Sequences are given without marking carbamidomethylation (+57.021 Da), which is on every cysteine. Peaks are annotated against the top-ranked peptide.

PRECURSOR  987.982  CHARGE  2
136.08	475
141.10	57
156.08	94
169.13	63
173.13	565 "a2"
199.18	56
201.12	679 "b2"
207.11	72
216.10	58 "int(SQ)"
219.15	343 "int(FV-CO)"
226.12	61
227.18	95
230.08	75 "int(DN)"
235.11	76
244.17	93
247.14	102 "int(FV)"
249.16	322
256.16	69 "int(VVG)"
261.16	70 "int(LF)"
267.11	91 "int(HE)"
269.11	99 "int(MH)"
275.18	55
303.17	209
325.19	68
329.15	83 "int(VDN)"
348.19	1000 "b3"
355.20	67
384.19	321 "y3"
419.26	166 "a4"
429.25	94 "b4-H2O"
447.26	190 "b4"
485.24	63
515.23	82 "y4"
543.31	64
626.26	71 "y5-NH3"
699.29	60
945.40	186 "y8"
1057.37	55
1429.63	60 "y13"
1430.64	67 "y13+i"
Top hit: SLFVVGVDNVSSQQMHEV
Assignment confidence: very likely, 90%
Other candidates: none close
Calculated monoisotopic mass: 1973.9517 Da
Matched intensity: 68%
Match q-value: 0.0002
Protein: Large ribosomal subunit protein uL10 (RPP0, P05317)
Residues: 24-41
Organism: Saccharomyces cerevisiae
Termini: one end was not made by the enzyme
Order not shown by the fragments: S1-L2, G6-V10, S11-Q14, H16-V18

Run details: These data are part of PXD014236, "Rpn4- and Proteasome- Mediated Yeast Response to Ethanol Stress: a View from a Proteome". Species sampled: Saccharomyces cerevisiae. Recorded for this sample: medium: YPD. The protease used was trypsin. Source instrument: Q Exactive HF.